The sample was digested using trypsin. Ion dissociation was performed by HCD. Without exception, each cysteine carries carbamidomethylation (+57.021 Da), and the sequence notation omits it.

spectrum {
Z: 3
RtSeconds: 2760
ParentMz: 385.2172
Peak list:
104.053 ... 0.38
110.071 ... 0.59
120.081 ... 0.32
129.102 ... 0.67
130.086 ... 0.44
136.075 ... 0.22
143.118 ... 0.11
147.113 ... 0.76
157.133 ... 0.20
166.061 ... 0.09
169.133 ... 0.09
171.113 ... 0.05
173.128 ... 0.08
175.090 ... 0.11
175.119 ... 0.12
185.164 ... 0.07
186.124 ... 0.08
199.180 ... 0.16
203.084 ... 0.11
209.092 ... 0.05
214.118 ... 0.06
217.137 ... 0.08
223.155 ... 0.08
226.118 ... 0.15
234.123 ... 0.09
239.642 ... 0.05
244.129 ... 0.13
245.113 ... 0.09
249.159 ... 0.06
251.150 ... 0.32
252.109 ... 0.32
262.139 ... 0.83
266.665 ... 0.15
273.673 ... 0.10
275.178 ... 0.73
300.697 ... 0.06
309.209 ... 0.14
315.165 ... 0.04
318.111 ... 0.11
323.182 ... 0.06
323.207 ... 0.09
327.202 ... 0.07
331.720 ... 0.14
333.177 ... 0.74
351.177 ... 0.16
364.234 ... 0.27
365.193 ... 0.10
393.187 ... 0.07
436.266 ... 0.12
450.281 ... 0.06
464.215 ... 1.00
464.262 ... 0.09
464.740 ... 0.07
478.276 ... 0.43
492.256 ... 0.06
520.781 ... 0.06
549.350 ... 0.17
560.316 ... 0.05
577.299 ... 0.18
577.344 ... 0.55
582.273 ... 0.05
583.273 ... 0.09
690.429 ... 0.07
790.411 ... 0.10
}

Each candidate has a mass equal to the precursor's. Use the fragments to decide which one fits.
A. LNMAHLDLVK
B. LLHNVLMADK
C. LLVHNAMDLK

B; LLHNVLMADK.

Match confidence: 98%
Explained peaks:
m/z 104.053: imm(M)
m/z 110.071: imm(H)
m/z 129.102: y1-H2O
m/z 130.086: y1-NH3
m/z 147.113: y1
m/z 175.090: internal MA-CO
m/z 186.124: internal NV-CO
m/z 199.180: a2
m/z 203.084: internal MA
m/z 214.118: internal NV
m/z 223.155: internal LH-CO
m/z 239.642: b4^2
m/z 244.129: y2-H2O
m/z 245.113: y2-NH3
m/z 251.150: internal LH
m/z 252.109: internal HN
m/z 262.139: y2
m/z 315.165: y3-H2O
m/z 318.111: internal MAD
m/z 327.202: internal NVL
m/z 333.177: y3
m/z 351.177: internal HNV
m/z 364.234: b3
m/z 365.193: internal LHN
m/z 450.281: a4
m/z 464.215: y4
m/z 464.262: internal LHNV
m/z 478.276: b4
m/z 520.781: y9^2
m/z 549.350: a5
m/z 560.316: b5-NH3
m/z 577.299: y5
m/z 577.344: b5
m/z 690.429: b6
m/z 790.411: y7